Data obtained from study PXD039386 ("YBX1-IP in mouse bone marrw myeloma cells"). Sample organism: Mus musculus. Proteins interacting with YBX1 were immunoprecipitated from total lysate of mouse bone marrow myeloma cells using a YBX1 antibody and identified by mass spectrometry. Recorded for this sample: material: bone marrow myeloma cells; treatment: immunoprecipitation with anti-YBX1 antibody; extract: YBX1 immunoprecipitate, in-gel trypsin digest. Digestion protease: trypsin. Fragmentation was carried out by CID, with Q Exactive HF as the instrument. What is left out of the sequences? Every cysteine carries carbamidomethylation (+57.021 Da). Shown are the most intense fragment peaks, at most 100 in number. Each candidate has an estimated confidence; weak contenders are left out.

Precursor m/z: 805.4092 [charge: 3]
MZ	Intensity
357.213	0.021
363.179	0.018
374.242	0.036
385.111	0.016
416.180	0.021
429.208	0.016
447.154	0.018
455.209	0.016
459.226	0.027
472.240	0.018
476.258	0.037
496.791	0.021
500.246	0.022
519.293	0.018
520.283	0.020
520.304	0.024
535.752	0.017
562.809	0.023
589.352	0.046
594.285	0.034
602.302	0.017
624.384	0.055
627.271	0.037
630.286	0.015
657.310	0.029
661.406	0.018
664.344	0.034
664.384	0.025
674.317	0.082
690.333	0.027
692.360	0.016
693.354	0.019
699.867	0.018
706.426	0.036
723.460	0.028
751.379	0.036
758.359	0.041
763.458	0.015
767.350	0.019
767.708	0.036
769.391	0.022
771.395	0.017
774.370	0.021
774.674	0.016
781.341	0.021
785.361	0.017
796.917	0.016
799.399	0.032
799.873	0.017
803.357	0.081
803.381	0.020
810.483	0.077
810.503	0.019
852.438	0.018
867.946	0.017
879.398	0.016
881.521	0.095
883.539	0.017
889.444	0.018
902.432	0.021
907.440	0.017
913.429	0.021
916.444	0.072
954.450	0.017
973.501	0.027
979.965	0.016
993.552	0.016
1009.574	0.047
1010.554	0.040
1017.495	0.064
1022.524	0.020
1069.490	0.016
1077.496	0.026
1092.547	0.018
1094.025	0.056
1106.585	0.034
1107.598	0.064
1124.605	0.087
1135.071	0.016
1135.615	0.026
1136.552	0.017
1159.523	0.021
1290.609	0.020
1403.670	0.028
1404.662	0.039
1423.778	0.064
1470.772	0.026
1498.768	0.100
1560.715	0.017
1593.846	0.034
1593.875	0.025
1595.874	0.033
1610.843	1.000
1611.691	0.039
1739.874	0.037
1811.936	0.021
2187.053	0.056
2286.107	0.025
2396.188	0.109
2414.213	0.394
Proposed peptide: KVEDMAELTCLNEASVLHNLK
Conf.: very strong, 99%
Other contenders: n/a
Mods: only the fixed ones; Calculated mass: 2413.1981 Da; Share of listed intensity explained: 38%; Backbone bonds with an ion: 15 of 20; Specificity: one end was not made by the enzyme; Residues whose order the peaks leave open: C10-L11, S15-V16, L17-H18, N19-K21
Assigned peaks:
* 357.213 = b3
* 374.242 = y3
* 447.154 = internal-EDMA
* 455.209 = b4-NH3
* 472.240 = b4
* 500.246 = b9-H2O 2+
* 562.809 = y10 2+
* 624.384 = y5
* 674.317 = b6
* 706.426 = y6-NH3
* 767.350 = b13 2+
* 799.399 = p-H2O 3+
* 803.357 = b7
* 810.483 = y7
* 881.521 = y8
* 916.444 = b8
* 1010.554 = y9
* 1017.495 = b9
* 1069.490 = b19-NH3 2+
* 1094.025 = y19 2+
* 1106.585 = y10-H2O
* 1124.605 = y10
* 1159.523 = b10-H2O
* 1290.609 = b11
* 1404.662 = b12
* 1498.768 = y13
* 1593.846 = y14-H2O
* 1811.936 = y16
* 2187.053 = y19
* 2286.107 = y20
* 2414.213 = p